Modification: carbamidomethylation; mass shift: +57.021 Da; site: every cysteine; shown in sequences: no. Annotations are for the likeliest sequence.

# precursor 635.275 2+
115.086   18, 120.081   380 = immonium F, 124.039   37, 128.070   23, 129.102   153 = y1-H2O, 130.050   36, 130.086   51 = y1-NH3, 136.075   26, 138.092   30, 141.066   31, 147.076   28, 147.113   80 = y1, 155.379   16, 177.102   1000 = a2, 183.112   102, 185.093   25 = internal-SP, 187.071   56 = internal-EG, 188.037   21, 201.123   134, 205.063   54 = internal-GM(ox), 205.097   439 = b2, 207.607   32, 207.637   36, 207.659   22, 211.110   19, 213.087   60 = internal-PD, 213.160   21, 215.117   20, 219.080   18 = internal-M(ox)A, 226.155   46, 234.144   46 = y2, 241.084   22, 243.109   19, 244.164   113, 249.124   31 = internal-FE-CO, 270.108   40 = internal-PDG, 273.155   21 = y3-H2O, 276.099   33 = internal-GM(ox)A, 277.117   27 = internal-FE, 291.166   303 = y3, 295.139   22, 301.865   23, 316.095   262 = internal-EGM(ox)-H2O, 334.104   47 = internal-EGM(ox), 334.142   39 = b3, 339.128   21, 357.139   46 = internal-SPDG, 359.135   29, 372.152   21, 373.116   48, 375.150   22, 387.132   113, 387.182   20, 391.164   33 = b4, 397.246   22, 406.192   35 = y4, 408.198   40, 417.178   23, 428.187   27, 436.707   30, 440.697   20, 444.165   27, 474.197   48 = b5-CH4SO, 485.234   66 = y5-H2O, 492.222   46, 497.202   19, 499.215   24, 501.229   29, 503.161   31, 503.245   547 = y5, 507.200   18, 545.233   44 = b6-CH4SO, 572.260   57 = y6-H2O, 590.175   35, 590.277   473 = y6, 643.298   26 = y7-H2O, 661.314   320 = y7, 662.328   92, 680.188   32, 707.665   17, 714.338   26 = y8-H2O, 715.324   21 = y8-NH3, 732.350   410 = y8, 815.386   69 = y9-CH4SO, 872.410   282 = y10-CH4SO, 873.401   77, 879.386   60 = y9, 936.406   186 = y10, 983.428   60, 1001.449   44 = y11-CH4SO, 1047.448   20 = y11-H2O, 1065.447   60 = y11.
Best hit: GFEGM(ox)AASPDGSK, very strong
Formula: C52H80N14O21S; Explained intensity: 77%; Backbone bonds with an ion: 11 of 12; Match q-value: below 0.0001; Observed mass: 1268.535 Da; Residues the ladder does not order: G1-F2

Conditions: Proteins were subjected to digestion with trypsin. Instrument used: Q Exactive. Fragmentation used: HCD.